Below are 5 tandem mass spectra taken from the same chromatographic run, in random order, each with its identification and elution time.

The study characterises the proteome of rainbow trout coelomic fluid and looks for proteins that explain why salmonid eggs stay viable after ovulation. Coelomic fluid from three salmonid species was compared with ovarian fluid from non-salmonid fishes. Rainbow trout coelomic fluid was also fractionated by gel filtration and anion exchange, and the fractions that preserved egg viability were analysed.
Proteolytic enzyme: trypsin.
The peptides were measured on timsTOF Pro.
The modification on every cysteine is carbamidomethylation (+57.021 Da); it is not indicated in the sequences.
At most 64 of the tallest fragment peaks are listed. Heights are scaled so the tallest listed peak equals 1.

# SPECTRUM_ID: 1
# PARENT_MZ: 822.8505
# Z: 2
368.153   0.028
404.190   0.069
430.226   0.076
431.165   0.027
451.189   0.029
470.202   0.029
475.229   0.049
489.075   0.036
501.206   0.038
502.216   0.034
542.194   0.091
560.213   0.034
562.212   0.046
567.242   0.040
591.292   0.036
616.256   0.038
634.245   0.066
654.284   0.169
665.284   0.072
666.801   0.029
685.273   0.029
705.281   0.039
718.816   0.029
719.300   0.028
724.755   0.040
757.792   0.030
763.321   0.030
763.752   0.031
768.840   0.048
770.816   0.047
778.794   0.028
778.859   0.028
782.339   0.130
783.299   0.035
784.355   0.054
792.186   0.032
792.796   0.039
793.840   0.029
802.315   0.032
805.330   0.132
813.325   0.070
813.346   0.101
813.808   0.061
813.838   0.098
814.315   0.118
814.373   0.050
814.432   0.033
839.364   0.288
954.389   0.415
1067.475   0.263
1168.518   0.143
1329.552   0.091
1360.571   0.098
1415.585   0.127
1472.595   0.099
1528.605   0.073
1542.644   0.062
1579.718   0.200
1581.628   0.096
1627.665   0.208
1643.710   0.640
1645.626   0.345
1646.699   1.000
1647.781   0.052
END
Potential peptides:
1) TAGSCTLDGQSYNDR: firm
Peak labels: 404.190 y3; 654.284 y5; 782.339 y6; 839.364 y7; 954.389 y8; 1067.475 y9; 1168.518 y10; 1415.585 y12; 1472.595 y13; 763.321 y14-H2O++; 560.213 b6-H2O; 813.838 p-H2O++
Eluted at 20.6 min

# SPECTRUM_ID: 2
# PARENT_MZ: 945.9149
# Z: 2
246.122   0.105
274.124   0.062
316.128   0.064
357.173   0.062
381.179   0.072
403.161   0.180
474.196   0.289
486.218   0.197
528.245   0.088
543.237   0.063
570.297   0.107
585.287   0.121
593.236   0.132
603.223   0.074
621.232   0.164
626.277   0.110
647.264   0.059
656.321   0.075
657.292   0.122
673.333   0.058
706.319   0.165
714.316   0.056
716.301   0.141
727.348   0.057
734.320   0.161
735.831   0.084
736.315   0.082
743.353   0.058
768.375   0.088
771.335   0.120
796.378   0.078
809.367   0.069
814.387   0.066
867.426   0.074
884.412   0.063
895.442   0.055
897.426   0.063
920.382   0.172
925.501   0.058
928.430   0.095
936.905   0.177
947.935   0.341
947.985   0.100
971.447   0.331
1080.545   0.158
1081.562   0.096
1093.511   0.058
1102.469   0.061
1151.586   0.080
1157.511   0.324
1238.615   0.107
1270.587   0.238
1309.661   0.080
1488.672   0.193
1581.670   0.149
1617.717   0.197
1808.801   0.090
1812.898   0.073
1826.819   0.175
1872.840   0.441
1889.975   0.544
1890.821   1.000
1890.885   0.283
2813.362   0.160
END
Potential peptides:
1) SWEAM[Oxidation]LGESLNEFSM[Oxidation]K: firm
Peak labels: 381.179 y3; 528.245 y4; 657.292 y5; 771.335 y6; 884.412 y7; 971.447 y8; 1157.511 y10; 1270.587 y11; 1488.672 y13; 1617.717 y14; 809.367 y14++; 403.161 b3; 474.196 b4; 621.232 b5; 734.320 b6; 920.382 b8; 1093.511 y10-CH4SO; 735.831 y13-H2O++; 736.315 y13-NH3++; 603.223 b5-H2O; 716.301 b6-H2O; 1102.469 b10-H2O; 246.122 a2; 593.236 a5; 706.319 a6; 936.905 p-H2O++; 1890.821 p; 357.173 internal LNE
Eluted at 77.1 min

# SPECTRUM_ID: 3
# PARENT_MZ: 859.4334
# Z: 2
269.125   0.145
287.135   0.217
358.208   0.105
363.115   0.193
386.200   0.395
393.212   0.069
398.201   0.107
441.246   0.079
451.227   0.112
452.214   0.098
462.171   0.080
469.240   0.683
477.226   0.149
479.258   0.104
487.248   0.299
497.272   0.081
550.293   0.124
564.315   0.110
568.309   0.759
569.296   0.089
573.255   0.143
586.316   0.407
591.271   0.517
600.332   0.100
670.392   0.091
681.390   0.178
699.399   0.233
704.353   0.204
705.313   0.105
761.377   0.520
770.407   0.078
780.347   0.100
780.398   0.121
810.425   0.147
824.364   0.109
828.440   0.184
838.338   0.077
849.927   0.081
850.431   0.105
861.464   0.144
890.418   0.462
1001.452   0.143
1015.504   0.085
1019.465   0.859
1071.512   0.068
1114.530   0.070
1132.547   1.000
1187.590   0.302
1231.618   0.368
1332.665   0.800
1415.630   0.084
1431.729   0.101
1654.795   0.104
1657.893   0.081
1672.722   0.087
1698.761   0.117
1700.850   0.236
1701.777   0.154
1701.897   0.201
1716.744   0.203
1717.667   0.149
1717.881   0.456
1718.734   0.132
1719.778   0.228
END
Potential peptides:
1) ASQVTVLEEGINTDNK: firm
Peak labels: 477.226 y4; 591.271 y5; 704.353 y6; 761.377 y7; 890.418 y8; 1019.465 y9; 1132.547 y10; 1231.618 y11; 1332.665 y12; 1431.729 y13; 780.398 y14++; 287.135 b3; 386.200 b4; 487.248 b5; 586.316 b6; 699.399 b7; 828.440 b8; 573.255 y5-H2O; 1001.452 y9-H2O; 1114.530 y10-H2O; 269.125 b3-H2O; 469.240 b5-H2O; 568.309 b6-H2O; 569.296 b6-NH3; 681.390 b7-H2O; 810.425 b8-H2O; 358.208 a4; 850.431 p-H2O++
Eluted at 48.5 min

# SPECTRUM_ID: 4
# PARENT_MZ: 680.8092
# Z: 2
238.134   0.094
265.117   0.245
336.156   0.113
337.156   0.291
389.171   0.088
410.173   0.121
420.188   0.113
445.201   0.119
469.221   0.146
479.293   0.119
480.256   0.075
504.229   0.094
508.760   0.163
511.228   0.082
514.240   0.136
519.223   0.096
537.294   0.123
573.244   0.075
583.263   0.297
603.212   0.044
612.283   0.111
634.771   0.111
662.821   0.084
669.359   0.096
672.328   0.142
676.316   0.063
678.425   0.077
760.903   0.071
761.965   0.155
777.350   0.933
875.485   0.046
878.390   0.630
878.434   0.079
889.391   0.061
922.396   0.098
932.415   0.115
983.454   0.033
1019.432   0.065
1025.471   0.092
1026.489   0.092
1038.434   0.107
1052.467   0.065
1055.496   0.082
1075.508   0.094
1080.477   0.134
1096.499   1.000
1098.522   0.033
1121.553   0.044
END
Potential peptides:
1) TYAFTGHNYMR: firm
Peak labels: 469.221 y3; 583.263 y4; 777.350 y6; 389.171 y6++; 878.390 y7; 1025.471 y8; 1096.499 y9; 265.117 b2; 336.156 b3; 504.229 y8-H2O++; 1038.434 b9-NH3; 519.223 b9-H2O++
Eluted at 30.8 min

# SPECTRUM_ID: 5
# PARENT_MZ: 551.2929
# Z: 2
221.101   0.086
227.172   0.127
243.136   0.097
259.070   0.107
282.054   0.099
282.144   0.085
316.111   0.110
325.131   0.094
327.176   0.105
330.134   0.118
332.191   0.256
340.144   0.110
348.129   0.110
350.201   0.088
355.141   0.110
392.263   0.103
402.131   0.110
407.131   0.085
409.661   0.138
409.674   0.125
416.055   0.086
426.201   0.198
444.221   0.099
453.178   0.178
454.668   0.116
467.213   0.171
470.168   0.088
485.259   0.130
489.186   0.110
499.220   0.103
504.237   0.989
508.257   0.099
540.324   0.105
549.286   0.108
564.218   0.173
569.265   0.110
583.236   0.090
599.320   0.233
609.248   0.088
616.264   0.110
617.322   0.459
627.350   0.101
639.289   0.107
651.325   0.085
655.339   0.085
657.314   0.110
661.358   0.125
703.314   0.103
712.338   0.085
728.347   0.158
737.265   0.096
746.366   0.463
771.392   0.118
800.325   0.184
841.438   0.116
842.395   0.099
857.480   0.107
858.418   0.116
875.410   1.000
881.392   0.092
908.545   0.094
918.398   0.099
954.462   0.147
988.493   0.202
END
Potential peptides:
1) LLEEIENNK: firm
Peak labels: 504.237 y4; 617.322 y5; 746.366 y6; 875.410 y7; 988.493 y8; 227.172 b2; 485.259 b4; 841.438 b7; 599.320 y5-H2O; 728.347 y6-H2O
Eluted at 32.1 min